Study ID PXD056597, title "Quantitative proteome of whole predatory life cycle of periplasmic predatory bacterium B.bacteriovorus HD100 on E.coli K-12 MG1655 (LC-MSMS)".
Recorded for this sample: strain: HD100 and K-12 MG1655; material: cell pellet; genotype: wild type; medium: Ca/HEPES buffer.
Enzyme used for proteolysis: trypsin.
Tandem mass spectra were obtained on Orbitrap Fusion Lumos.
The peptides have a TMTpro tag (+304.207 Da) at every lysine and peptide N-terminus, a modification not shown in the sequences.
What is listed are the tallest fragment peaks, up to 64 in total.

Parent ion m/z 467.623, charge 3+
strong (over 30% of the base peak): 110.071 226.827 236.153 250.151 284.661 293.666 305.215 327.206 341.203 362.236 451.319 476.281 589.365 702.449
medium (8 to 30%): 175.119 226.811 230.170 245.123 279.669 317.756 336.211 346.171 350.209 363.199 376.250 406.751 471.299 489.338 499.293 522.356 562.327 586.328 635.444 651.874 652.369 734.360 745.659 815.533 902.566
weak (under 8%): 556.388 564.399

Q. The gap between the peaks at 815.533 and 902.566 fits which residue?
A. For a gap of 87.033, the match is serine (S), with residue mass 87.032.

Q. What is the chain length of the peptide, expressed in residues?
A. 10 residues long.

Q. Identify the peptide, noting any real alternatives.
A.
1. GHSLILLTSR	0.99

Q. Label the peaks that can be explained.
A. 293.666 [b3++]; 284.661 [b3-H2O++]; 589.365 [y5]; 250.151 [b2++]; 702.449 [y6]; 341.203 [b4-H2O++]; 110.071 [Imm-H]; 476.281 [y4]; 362.236 [b1]; 305.215 [tag ion]; 175.119 [y1]; 499.293 [b2]; 586.328 [b3]; 363.199 [y3]; 350.209 [b4++]; 815.533 [y7]; 245.123 [y2-NH3]; 902.566 [y8]; 346.171 [y3-NH3]; 406.751 [b5++]; 471.299 [a2]

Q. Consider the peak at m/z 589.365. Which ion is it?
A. At m/z 589.365 the ion is y5, which denotes the last 5 residues (LLTSR), charge 1+.

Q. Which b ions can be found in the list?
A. b1, b2, b3, b4 and b5.

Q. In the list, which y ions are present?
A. y1, y3, y4, y5, y6, y7 and y8.

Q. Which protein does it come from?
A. CDP-diacylglycerol pyrophosphatase (cdh, Q6MQF2), residues 226 to 235.